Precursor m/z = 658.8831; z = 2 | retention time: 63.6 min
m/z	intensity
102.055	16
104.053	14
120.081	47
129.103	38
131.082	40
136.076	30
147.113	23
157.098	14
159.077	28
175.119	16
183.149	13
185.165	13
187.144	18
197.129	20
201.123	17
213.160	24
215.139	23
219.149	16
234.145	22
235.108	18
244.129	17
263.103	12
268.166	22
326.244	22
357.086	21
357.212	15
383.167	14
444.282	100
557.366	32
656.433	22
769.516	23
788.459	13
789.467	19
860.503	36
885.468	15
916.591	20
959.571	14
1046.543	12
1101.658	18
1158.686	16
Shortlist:
#1 SAGGGAFLVLPLSK - 99%
Modifications: none; Formula: C61H101N15O17; Theoretical neutral mass: 1315.7500 Da; Mass error: +1.3 ppm; Matched intensity: 57%; Backbone bonds with an ion: 9 of 13; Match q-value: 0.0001; Source protein: Coronin (LOC116293970, A0A6P8HXL0); Residues: 52-65; Neutral mass: 1315.752 Da; Peptide ends: one end was not made by the enzyme; Order not fixed by the main ion series: S1-A2, G4-A6, P11-L12
Interpreted peaks:
- 120.081: imm(F)
- 129.103: y1-H2O
- 131.082: a2
- 147.113: y1
- 159.077: b2
- 185.165: internal LV-CO
- 201.123: internal LS
- 213.160: internal LV
- 234.145: y2
- 326.244: internal LVL
- 383.167: b6-H2O
- 444.282: y4
- 557.366: y5
- 656.433: y6
- 769.516: y7
- 916.591: y8
- 1101.658: y11
- 1158.686: y12

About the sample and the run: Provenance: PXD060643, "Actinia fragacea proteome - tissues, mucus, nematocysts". Sample origin: Actinia fragacea. Cleaved with trypsin. Acquisition details: instrument Q Exactive HF, fragmentation HCD.